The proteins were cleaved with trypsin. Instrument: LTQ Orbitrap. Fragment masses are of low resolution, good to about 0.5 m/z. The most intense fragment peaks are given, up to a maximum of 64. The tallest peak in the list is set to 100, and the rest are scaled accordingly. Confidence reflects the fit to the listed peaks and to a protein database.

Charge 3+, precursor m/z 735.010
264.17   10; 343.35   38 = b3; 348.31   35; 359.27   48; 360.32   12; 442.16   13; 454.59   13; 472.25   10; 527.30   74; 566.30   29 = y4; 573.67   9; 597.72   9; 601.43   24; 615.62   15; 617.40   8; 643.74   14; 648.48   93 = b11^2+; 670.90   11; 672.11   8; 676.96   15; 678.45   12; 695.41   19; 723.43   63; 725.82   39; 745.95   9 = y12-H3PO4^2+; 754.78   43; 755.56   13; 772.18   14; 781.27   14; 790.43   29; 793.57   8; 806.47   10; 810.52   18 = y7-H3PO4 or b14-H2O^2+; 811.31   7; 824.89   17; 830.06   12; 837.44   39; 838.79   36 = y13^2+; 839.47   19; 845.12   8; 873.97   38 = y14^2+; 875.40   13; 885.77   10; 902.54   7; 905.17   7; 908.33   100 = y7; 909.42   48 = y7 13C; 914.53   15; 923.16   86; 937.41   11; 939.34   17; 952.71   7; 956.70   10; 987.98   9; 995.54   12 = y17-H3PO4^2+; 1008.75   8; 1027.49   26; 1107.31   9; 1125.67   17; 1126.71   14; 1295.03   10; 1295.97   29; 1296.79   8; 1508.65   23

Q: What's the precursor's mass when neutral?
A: 2202.008 Da, which is the difference m/z − 1.00728 multiplied by 3.

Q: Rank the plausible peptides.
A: DQVNASYELQFEGRT[+79.9663]PIR (0.98)

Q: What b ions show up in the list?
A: b3 and b11.

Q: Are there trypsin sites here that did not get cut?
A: 1 left uncut: after R14.